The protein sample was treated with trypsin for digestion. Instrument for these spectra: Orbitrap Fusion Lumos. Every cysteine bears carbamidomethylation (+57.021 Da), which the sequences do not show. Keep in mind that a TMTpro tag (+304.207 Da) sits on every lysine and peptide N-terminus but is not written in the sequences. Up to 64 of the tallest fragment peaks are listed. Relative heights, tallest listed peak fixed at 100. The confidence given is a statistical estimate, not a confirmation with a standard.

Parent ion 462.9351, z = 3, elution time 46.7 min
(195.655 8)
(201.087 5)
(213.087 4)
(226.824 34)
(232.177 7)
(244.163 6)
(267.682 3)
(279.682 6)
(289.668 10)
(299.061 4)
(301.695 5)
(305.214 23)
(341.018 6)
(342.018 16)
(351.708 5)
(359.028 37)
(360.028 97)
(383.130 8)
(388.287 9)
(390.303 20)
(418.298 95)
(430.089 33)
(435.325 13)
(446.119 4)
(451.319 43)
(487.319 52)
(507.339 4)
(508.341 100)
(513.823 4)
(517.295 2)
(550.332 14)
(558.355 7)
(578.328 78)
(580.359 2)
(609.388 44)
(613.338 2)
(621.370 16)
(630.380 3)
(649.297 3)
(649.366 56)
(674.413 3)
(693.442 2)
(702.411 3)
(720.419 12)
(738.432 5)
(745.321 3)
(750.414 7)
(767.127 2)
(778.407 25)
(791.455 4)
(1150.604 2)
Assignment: ICAETGK [very strong]
Modifications: only the fixed ones
Precursor error: +0.1 ppm
Intensity explained: 57%
Bonds covered: 6 of 6
Annotation:
(195.655 8) (?)
(201.087 5) (int AE)
(213.087 4) (?)
(226.824 34) (?)
(232.177 7) (?)
(244.163 6) (?)
(267.682 3) (?)
(279.682 6) (?)
(289.668 10) (?)
(299.061 4) (?)
(301.695 5) (?)
(305.214 23) (cleaved tag)
(341.018 6) (?)
(342.018 16) (?)
(351.708 5) (?)
(359.028 37) (?)
(360.028 97) (?)
(383.130 8) (?)
(388.287 9) (?)
(390.303 20) (a1)
(418.298 95) (b1)
(430.089 33) (?)
(435.325 13) (?)
(446.119 4) (?)
(451.319 43) (y1)
(487.319 52) (?)
(507.339 4) (?)
(508.341 100) (y2)
(513.823 4) (?)
(517.295 2) (?)
(550.332 14) (a2)
(558.355 7) (?)
(578.328 78) (b2)
(580.359 2) (?)
(609.388 44) (y3)
(613.338 2) (?)
(621.370 16) (a3)
(630.380 3) (?)
(649.297 3) (?)
(649.366 56) (b3)
(674.413 3) (?)
(693.442 2) (?)
(702.411 3) (?)
(720.419 12) (y4-H2O)
(738.432 5) (y4)
(745.321 3) (?)
(750.414 7) (a4)
(767.127 2) (?)
(778.407 25) (b4)
(791.455 4) (y5-H2O)
(1150.604 2) (?)